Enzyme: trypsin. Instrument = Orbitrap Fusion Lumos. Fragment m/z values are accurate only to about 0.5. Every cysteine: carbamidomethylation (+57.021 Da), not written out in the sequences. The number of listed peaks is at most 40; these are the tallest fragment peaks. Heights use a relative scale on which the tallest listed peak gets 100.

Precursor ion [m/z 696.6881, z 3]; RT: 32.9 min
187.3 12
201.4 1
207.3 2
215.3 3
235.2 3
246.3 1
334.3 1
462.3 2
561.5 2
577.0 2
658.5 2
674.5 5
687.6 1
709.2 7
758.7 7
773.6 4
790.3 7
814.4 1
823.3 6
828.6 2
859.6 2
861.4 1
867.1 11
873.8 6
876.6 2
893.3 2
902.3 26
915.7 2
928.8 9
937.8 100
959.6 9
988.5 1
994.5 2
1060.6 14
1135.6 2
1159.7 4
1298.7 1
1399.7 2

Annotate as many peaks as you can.
a2+ (187.3), b2+ (215.3), y11++ (658.5), y12++ (709.2), y13++ (758.7), b8+ (773.6), y14++ (823.3), y15++ (873.8), y16++ (902.3), y17-H2O++ or y17-NH3++ (928.8), y17++ (937.8)

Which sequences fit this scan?
TIAGTEVTYFEGGNVAFRR, secure

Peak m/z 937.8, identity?
The signal at m/z 937.8 is annotated y17++: the last 17 residues (AGTEVTYFEGGNVAFRR), charge 2+.